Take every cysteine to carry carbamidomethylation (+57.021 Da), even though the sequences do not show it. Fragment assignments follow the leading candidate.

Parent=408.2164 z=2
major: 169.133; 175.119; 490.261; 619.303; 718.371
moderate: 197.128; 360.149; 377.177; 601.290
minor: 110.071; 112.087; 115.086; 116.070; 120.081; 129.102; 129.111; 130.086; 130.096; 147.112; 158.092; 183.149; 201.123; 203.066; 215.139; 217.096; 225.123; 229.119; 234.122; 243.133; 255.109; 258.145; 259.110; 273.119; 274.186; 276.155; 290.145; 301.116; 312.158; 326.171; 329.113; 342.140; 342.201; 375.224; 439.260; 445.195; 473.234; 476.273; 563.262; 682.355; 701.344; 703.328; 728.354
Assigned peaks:
175.119  y1 +R
290.145  y2 +D
377.177  y3 +S
490.261  y4 +L
619.303  y5 +E
718.371  y6 +V
197.128  b2 +PV
326.171  b3 +E
158.092  y1-NH3
273.119  y2-NH3
360.149  y3-NH3
473.234  y4-NH3
601.290  y5-H2O
701.344  y6-NH3
169.133  a2
201.123  internal LS
203.066  internal SD
215.139  internal EL-CO
225.123  internal EL-H2O
229.119  internal VE
243.133  internal EL
342.201  internal VEL
445.195  internal ELSD
112.087  immonium R-NH3
Top candidate: PVELSDR
Assignment confidence: very likely
Alternative assignments: none found
Molecular formula: C34H58N10O13
Matched intensity: 86%
Bonds covered: 6 of 6
Observed mass: 814.418 Da
Residues whose order the peaks leave open: none

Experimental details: Peptides were generated by digestion with trypsin. Run on Orbitrap Fusion Lumos.